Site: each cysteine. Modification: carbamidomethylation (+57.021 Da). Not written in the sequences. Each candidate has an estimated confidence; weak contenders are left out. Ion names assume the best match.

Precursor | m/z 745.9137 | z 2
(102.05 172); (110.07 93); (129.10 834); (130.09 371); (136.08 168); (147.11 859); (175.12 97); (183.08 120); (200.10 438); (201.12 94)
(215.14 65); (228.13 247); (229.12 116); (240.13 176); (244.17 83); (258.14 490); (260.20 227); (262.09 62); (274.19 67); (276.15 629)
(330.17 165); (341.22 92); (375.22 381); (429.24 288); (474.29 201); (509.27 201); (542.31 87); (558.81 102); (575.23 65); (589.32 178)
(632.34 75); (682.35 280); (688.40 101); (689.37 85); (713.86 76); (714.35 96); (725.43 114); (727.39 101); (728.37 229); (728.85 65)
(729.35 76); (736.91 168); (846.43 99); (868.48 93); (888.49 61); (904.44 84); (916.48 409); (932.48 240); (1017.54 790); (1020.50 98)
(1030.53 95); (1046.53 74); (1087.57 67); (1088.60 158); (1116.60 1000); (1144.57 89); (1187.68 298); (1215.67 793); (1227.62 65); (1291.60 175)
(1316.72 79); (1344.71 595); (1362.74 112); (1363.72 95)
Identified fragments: b9 (1116.60), y1 (147.11), y1-18 (129.10), b10 (1215.67), b8 (1017.54), y2 (276.15), b11 (1344.71), y2-18 (258.14), y3 (375.22), y1-17 (130.09), a10 (1187.68), b2 (228.13), y4 (474.29), b8(2+) (509.27), E immonium (102.05), Y immonium (136.08), precursor-18(2+) (736.91), EV internal (229.12), b6 (725.43), b9(2+) (558.81), y8-17 (1020.50), EV-28 internal (201.12), b3 (341.22), y11(2+) (689.37), a11 (1316.72), y10(2+) (632.34), b7 (888.49)
Possible peptides:
  LNIIRDYEVVEK, 0.99
PTMs: none | Molecular formula: C67H111N17O21 | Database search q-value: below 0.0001 | Observed mass: 1489.813 Da | Order taken from the database: I4-D6
Probably mixed in: AQM[+15.9949]NNPMVDVDLK [z=2] - b2 (200.10), y2 (260.20), y5 (589.32), y8 (916.48), y10 (1144.57), y11 (1291.60)

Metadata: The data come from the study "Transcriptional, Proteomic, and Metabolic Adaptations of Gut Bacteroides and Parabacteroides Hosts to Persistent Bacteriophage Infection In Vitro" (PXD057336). Protein digestion was performed with trypsin. Fragmentation by HCD; spectra measured on Orbitrap Exploris 480.